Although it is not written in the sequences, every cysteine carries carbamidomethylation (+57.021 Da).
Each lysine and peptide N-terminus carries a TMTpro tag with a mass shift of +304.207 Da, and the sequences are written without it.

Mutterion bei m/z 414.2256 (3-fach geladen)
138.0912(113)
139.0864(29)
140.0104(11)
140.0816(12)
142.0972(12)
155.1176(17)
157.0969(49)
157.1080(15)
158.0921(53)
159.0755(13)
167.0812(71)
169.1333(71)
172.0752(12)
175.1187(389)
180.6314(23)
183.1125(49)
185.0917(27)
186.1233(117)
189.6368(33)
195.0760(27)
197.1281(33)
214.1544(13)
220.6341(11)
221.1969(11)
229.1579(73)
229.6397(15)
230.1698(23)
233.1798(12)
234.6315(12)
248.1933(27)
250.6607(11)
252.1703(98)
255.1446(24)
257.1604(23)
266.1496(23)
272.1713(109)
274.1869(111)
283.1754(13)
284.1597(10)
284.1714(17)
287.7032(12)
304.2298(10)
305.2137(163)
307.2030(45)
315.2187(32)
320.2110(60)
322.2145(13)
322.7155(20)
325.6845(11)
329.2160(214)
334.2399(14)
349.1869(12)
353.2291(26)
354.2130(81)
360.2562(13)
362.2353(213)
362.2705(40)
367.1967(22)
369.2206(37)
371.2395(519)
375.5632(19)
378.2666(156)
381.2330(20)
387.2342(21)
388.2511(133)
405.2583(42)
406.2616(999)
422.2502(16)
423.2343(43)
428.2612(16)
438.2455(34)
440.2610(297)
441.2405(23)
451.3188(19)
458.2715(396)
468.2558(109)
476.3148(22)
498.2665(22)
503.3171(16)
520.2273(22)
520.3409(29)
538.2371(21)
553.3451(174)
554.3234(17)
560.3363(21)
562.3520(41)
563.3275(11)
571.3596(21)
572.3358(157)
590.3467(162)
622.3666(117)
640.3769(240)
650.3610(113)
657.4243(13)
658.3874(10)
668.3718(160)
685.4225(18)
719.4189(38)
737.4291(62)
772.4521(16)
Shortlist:
* TPSIS[+79.9663]PVR | highly likely
Modified residues: phosphorylation on S5
Formula: C45[13C]7H91N12[15N]2O18P
Calculated monoisotopic mass: 1239.6549 Da
Intensity explained: 58%
Protein: Catenin delta-2 (CTNND2, Q9UQB3)
Position in protein: 1056-1063
Taxon: Homo sapiens
Peak assignments: int. PS-28 (157.0969), y(1)-18 (157.1080), y(1)-17 (158.0921), int. PS-18 (167.0812), int. PV-28 (169.1333), y(1) (175.1187), int. PS (185.0917), y(3)^2 (186.1233), int. PV (197.1281), y(4)-98^2 (220.6341), y(2)-17 (257.1604), y(2) (274.1869), whole tag (305.2137), y(3)-18 (353.2291), y(3)-17 (354.2130), y(7)-98^2 (369.2206), y(3) (371.2395), a(1) (378.2666), b(1) (406.2616), y(4)-98 (440.2610), b(2) (503.3171), y(4)-18 (520.2273), y(4) (538.2371), y(5)-98 (553.3451), a(3) (562.3520), b(3)-18 (572.3358), b(3) (590.3467), y(6)-98 (640.3769), b(4)-18 (685.4225), y(7)-98 (737.4291), b(5)-98 (772.4521)

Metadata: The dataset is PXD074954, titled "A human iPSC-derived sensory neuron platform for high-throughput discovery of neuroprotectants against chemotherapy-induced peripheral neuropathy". The sample analysed here came from Homo sapiens. Recorded for this sample: run type: fraction series; extract: Fe-NTA phosphopeptide enrichment; fraction: 14. The protein sample was treated with trypsin for digestion. Mass spectrometer Orbitrap Ascend, fragmentation HCD.